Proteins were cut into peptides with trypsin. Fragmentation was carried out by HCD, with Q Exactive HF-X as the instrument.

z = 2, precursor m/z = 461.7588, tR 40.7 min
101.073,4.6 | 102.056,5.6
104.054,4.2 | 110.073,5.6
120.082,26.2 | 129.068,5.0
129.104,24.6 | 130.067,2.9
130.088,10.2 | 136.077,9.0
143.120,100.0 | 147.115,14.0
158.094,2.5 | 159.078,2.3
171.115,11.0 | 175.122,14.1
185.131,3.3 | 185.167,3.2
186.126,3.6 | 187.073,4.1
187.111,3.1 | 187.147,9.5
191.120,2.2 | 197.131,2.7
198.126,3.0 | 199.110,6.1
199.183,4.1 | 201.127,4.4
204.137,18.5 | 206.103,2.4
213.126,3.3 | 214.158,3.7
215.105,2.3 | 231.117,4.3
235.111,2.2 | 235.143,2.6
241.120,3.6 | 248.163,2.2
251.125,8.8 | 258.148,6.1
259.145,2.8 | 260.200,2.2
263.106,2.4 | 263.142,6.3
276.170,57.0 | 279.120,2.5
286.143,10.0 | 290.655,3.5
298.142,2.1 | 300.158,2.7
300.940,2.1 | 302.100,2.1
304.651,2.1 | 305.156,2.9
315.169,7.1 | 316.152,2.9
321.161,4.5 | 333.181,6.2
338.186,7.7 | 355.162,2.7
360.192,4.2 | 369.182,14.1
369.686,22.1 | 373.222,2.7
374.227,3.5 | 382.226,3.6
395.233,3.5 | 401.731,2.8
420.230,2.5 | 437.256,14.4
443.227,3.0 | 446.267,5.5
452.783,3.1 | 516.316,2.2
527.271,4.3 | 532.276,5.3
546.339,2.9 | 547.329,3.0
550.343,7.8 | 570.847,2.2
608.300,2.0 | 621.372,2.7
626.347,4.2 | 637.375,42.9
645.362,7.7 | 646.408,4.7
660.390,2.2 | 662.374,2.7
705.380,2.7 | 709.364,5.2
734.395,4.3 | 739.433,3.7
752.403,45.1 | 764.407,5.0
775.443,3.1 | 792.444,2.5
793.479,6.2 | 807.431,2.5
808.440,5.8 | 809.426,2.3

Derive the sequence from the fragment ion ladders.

The precursor has m/z 461.7588 and charge 2+, which gives a neutral mass of 921.503 Da.

y series read C-terminus first; origin at water plus a proton (19.018):
y1 175.122: +156.104 = R
y2 338.186: +163.064 = Y
y3 437.256: +99.070 = V
y4 550.343: +113.087 = L/I
y5 637.375: +87.032 = S
y6 752.403: +115.028 = D
Beyond the last y ion, up to the whole peptide (MH+): 170.11 = tentatively A + V, or G + L/I, order unknown

Reading from the N-terminal end, the b series starts at a proton (1.007):
b? 171.115: +170.108 = tentatively A + V, or G + L/I, order unknown
b? 286.143: +115.028 = D

That gives {170.108}DSLVYR; these steps do not settle the rest. I and L are not distinguished.

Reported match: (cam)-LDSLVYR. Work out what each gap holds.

170.108 = (cam)-L (calculated 170.106)
Calculated mass 921.492 Da; observed 921.503 Da.

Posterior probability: 85%
Peak assignments:
immonium Y: 136.077
a1: 143.120
y1-NH3: 158.094
b1: 171.115
y1: 175.122
a2: 258.148
b2: 286.143
internal DSL-H2O: 298.142
internal DSL: 316.152
y2-NH3: 321.161
y2: 338.186
b3-H2O: 355.162
y3-NH3: 420.230
y3: 437.256
y4: 550.343
y5: 637.375
y6-H2O: 734.395
y6: 752.403